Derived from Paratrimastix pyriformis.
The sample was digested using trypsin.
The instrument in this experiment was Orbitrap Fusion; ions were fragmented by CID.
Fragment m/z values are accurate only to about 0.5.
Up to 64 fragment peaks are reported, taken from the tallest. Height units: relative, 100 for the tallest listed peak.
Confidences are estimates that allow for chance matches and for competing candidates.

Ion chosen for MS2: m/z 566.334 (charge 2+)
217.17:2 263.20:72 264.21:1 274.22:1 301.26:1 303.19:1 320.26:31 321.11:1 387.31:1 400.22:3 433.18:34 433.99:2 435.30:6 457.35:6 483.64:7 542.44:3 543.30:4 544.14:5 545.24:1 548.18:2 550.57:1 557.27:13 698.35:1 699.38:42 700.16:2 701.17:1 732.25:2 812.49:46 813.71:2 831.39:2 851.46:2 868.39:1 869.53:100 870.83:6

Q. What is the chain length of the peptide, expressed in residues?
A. Number of residues: 9.

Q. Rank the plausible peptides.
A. [+229.1629]-AVGLELGPF
Conf.: 99%

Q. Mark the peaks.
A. 263.20 is y_2, 320.26 is y_3, 433.18 is y_4, 400.22 is b_2, 457.35 is b_3, 699.38 is b_5, 812.49 is b_6, 869.53 is b_7, 544.14 is y_5-H2O, 851.46 is b_7-H2O, 542.44 is a_4, 557.27 is parent-H2O++, 433.99 is y_4 M+1, 545.24 is y_5-H2O M+1

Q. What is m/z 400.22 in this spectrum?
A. m/z 400.22, ion b_2, the first 2 residues (AV), charge 1+.